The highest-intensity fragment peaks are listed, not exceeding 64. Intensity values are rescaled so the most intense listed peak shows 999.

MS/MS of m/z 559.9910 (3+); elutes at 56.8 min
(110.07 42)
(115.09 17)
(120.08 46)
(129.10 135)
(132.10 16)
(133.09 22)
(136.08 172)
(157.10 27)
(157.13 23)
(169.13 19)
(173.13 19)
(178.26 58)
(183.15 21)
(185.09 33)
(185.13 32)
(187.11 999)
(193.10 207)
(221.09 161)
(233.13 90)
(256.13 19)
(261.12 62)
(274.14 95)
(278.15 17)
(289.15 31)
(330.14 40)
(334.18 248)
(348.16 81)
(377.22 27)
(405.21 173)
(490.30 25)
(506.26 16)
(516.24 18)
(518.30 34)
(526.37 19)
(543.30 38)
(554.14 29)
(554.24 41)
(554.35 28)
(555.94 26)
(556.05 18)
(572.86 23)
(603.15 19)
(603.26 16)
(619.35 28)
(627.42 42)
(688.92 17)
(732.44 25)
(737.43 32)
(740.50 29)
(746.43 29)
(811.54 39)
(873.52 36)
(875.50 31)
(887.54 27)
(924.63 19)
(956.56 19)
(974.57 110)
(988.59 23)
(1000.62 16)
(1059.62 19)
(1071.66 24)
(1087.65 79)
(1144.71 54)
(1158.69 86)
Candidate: GYLAITKKVAVPYSPA 99%
Chemical formula: C80H128N18O21 | Precursor mass error: +0.6 ppm | Matched intensity: 68% | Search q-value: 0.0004 | Source protein: Carboxypeptidase E (CPE, P16870) | Order taken from the database: G1-Y2, K7-V11, P12-Y13, P15-A16
Fragment ions: 136.08 (imm(Y)), 157.10 (int(SP-CO)), 157.13 (int(LA-CO)), 185.09 (int(SP)), 185.13 (int(LA)), 187.11 (y2+), 193.10 (a2+), 221.09 (b2+), 233.13 (int(PY-CO)), 256.13 (y3-H2O+), 261.12 (int(PY)), 274.14 (y3+), 330.14 (int(PYS-H2O)), 334.18 (b3+), 348.16 (int(PYS)), 377.22 (a4+), 405.21 (b4+), 490.30 (a5+), 516.24 (y5-H2O+), 518.30 (b5+), 572.86 (b11++), 619.35 (b6+), 737.43 (b14-H2O++), 746.43 (b14++), 1059.62 (y10+), 1144.71 (b11+)

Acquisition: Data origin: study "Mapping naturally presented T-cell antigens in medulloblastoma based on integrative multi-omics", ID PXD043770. Organism: Homo sapiens. The sample: material: brain tumor tissue; clinical group: medulloblastoma; extract: HLA class II immunoprecipitation (Tü39 and L243). The peptides went into the measurement without being digested by a protease. MS/MS on Orbitrap Fusion Lumos, fragmentation by HCD.